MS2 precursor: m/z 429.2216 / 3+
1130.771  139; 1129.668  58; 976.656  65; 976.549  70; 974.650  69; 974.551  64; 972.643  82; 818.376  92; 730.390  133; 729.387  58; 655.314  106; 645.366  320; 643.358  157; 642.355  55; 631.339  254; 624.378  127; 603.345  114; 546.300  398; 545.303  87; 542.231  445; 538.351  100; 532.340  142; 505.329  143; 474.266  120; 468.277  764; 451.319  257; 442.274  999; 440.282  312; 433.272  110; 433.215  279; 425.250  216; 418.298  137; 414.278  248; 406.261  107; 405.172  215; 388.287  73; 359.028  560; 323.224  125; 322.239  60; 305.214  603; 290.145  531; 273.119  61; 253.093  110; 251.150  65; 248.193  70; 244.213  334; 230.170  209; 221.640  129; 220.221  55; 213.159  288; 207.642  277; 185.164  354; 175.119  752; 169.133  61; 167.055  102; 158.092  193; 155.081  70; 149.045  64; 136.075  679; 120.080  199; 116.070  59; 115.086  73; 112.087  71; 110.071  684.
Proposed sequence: (+304.21)-YYLHDDR (very strong, 99%)
Formula: C52[13C]7H85N13[15N]2O17
Theoretical neutral mass: 1284.6423 Da
Error: +0.5 ppm
Matched intensity: 42%
Backbone bonds with an ion: 6 of 6
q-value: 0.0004
Stretches of unproven order: none
Ions assigned: 468.28 is b1+ | 175.12 is y1+ | 110.07 is imm H | 136.08 is imm Y | 305.21 is tag ion | 290.15 is y2+ | 542.23 is y4+ | 440.28 is a1+ | 631.34 is b2+ | 405.17 is y3+ | 158.09 is y1-NH3+ | 603.35 is a2+ | 655.31 is y5+ | 818.38 is y6+ | 112.09 is imm R-NH3 | 273.12 is y2-NH3+

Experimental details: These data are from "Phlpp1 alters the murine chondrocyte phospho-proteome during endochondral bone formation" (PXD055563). Sampled organism(s): Mus musculus. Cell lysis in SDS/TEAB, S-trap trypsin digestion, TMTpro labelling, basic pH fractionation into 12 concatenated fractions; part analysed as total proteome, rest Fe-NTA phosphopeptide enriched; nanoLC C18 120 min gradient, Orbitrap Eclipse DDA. Sample conditions: material: chondrocytes; extract: total protein (unenriched); fraction: 11. Digestion: trypsin.